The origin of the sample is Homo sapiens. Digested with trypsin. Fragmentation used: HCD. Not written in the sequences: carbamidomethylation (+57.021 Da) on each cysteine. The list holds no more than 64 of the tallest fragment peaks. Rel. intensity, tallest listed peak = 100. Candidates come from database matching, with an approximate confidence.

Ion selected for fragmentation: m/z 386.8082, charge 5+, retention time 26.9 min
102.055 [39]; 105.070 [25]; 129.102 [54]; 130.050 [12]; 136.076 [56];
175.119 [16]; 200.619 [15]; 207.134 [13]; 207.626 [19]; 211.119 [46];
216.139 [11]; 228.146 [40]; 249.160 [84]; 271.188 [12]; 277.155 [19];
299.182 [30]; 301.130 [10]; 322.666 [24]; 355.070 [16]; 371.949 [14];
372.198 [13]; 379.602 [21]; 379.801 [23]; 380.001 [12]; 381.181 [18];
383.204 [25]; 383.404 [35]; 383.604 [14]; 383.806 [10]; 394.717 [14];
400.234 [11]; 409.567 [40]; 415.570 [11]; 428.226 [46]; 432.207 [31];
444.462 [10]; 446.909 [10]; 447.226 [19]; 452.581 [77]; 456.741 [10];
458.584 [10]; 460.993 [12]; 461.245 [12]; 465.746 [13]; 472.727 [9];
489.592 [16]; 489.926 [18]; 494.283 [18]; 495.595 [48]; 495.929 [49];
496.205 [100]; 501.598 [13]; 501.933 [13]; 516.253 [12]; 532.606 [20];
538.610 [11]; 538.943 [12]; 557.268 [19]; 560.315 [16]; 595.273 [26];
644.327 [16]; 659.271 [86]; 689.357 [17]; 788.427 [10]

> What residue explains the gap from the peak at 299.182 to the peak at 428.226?
The residue matching the gap of 129.044 is glutamate (E), residue mass 129.043.

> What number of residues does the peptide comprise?
16 amino acid residues.

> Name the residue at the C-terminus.
Arginine, i.e. R.

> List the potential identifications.
ARAEEEEKAKVEEQKR
Conf.: near certain

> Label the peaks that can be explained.
175.119 y1
216.139 y3^2
560.315 y4
689.357 y5
788.427 y6
394.717 y6^2
494.283 y8^2
415.570 y10^3
458.584 y11^3
501.598 y12^3
228.146 b2
299.182 b3
428.226 b4
557.268 b5
207.626 y3-NH3^2
211.119 b2-NH3
271.188 a3
400.234 a4
383.204 precursor-H2O^5
383.404 precursor-NH3^5
102.055 imm. E
383.604 precursor-NH3^5 iso1
383.806 precursor-NH3^5 iso2
501.933 y12^3 iso1

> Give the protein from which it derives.
Caldesmon (CALD1, Q05682), residues 373 to 388.